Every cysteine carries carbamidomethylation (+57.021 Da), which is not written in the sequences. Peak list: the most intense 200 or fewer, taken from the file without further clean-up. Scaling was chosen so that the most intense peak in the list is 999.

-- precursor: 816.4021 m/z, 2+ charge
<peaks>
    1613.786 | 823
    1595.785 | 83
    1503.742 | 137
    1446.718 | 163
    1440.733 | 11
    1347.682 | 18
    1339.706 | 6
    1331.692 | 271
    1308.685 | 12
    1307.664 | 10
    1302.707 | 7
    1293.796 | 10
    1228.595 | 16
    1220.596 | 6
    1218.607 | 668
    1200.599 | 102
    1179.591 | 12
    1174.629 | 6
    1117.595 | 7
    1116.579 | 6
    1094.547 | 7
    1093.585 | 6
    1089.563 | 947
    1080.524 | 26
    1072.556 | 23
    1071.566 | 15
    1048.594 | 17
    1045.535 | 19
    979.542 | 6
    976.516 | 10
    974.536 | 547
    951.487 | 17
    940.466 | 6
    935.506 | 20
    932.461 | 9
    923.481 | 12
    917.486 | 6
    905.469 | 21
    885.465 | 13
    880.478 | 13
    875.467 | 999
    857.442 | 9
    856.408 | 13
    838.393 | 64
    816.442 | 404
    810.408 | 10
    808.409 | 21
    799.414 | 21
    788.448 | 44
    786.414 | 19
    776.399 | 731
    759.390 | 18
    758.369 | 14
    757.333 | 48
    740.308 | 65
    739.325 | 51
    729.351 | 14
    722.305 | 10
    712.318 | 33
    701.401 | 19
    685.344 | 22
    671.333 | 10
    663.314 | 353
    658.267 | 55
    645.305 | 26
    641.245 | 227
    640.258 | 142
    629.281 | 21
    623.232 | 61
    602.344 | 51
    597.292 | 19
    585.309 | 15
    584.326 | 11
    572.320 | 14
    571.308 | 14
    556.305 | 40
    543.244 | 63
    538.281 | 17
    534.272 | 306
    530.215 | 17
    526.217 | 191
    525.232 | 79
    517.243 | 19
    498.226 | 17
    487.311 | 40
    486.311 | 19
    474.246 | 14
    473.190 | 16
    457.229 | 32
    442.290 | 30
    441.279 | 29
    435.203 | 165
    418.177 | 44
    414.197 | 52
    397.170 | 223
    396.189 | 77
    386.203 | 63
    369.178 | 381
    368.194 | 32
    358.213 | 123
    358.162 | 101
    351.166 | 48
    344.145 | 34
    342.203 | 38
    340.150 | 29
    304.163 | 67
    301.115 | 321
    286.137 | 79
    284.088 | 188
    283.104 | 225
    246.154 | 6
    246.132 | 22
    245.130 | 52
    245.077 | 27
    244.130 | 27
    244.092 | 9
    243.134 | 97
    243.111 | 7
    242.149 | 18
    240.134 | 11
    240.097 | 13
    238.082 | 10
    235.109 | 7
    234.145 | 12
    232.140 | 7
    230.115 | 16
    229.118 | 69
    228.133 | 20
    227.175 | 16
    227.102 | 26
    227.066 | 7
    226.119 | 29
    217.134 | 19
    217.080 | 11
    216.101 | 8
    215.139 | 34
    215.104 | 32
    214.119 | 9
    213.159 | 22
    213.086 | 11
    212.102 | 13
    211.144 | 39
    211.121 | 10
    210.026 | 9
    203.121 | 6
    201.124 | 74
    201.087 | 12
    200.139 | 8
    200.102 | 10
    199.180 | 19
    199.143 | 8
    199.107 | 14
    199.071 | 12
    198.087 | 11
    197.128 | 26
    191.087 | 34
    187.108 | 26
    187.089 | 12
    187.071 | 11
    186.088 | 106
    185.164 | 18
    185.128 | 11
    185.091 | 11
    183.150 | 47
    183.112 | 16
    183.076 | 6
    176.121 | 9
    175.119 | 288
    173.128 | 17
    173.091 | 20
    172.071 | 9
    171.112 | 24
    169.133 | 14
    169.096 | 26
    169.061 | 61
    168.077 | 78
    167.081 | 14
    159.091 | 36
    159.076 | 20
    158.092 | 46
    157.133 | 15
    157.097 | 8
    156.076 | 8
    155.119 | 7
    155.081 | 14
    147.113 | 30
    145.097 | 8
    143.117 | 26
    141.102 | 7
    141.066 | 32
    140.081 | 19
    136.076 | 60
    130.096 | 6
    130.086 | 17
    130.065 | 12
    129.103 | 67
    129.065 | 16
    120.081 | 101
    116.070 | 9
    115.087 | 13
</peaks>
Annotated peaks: 158.092 -> a_2, 168.077 -> b_2-H2O, 169.061 -> b_2-NH3, 175.119 -> y_1, 176.121 -> y_1 isotope, 185.164 -> int(VL-CO), 186.088 -> b_2, 187.089 -> b_2 isotope, 187.108 -> int(DV-CO), 199.143 -> int(VV), 201.124 -> int(DL-CO), 213.159 -> int(VL), 215.104 -> int(DV), 215.139 -> int(LE-CO), 217.080 -> int(ED-CO), 227.066 -> int(ED-H2O), 229.118 -> int(DL), 243.134 -> int(LE), 245.077 -> int(ED), 283.104 -> b_3-H2O, 284.088 -> b_3-NH3, 301.115 -> b_3, 304.163 -> y_2, 340.150 -> int(DLE-H2O), 342.203 -> int(VLE), 344.145 -> int(EDV), 358.162 -> int(DLE), 386.203 -> a_4, 396.189 -> b_4-H2O, 397.170 -> b_4-NH3, 414.197 -> b_4, 418.177 -> y_3-NH3, 435.203 -> y_3, 457.229 -> int(LEDV), 473.190 -> int(DLED), 517.243 -> y_4-NH3, 525.232 -> b_5-H2O, 526.217 -> b_5-NH3, 534.272 -> y_4, 543.244 -> b_5, 640.258 -> b_6-H2O, 641.245 -> b_6-NH3, 645.305 -> y_5-H2O, 658.267 -> b_6, 663.314 -> y_5, 739.325 -> b_7-H2O, 740.308 -> b_7-NH3, 757.333 -> b_7, 776.399 -> y_6, 838.393 -> b_8-H2O, 856.408 -> b_8, 875.467 -> y_7, 951.487 -> b_9-H2O, 974.536 -> y_8, 1080.524 -> b_10-H2O, 1089.563 -> y_9, 1179.591 -> b_11-H2O, 1200.599 -> y_10-H2O, 1218.607 -> y_10, 1331.692 -> y_11, 1446.718 -> y_12, 1503.742 -> y_13
Plausible peptides:
#1 QGDLEDVVLEVMER (confidence 0.99)
Mods: none
Molecular formula: C68H114N18O26S
Backbone bonds with an ion: 13 of 13
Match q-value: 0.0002
Protein match: Zinc ribbon domain protein (SRIMR7_28885, A0ABY3Z781)
Position in protein: 93-106
Organism: Streptomyces rimosus
Observed mass: 1630.790 Da

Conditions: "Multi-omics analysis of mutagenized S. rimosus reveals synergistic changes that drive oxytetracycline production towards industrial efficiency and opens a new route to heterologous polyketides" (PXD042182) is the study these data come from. Sample from Streptomyces rimosus subsp. rimosus. Conditions of this sample: material: cells. The protease here was trypsin. Instrument for these spectra: Q Exactive HF. Charge deconvolution was applied to those fragments whose charge was readable.